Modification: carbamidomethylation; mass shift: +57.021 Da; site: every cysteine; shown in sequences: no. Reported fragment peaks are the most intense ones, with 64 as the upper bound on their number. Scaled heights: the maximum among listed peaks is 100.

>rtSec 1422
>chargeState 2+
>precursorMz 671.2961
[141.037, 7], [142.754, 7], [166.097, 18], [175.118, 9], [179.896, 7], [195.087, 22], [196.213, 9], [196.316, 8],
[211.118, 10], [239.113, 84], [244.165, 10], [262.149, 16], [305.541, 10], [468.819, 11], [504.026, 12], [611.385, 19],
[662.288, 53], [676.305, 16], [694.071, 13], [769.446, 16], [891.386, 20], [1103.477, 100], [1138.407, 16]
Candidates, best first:
* HTPDQSPGMESR: fairly high
Mods: none | Backbone bonds with an ion: 5 of 11 | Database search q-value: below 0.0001 | From protein: G protein-regulated inducer of neurite outgrowth 1 (GPRIN1, Q7Z2K8) | Protein positions: 59-70 | Observed mass: 1340.578 Da | Order not fixed by the main ion series: H1-T2, P3-D4, Q5-S6, P7-E10
Peaks accounted for: 175.118 = y1 | 211.118 = a2 | 239.113 = b2 | 262.149 = y2 | 662.288 = p-H2O++ | 676.305 = y6 | 891.386 = y8 | 1103.477 = y10

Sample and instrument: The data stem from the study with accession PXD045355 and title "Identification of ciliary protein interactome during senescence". The specimen is from Homo sapiens. Enzyme used for proteolysis: trypsin. Which instrument? Q Exactive.